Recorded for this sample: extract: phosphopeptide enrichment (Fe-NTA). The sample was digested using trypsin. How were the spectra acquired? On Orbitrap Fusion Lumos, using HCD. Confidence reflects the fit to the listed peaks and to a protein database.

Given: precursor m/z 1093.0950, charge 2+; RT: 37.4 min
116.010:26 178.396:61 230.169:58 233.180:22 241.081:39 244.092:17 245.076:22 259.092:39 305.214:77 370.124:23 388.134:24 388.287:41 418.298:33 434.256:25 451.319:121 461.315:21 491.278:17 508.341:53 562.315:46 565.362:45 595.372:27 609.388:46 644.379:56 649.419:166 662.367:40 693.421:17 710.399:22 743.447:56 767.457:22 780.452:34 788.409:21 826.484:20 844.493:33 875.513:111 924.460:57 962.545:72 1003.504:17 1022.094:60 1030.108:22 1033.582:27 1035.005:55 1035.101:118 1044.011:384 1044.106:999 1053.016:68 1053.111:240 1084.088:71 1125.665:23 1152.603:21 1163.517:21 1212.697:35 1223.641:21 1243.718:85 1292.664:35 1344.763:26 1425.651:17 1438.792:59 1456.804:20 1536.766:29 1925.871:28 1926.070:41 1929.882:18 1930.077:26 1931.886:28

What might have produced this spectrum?
(tmtpro)-RNS(ph)VTPLASPEPTK(tmtpro) (very strong)

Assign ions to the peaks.
tag ion: 305.214
y1: 451.319
b1: 461.315
b3-H3PO4: 644.379
y3: 649.419
b4-H3PO4: 743.447
b5-H3PO4: 844.493
y5: 875.513
b5-H2O: 924.460
y6: 962.545
y7: 1033.582
precursor-H3PO4++: 1044.106
precursor-H2O++: 1084.088
b8-H3PO4: 1125.665
b7: 1152.603
b9-H3PO4: 1212.697
b8: 1223.641
y9: 1243.718
b9-H2O: 1292.664
y10: 1344.763
b11-H3PO4: 1438.792
b11: 1536.766

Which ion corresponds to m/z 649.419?
For m/z 649.419, the assignment is y3: the last 3 residues (PTK), charge 1+.

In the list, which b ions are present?
b1, b7, b8 and b11.

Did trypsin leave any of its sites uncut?
1, on the C-terminal side of R1.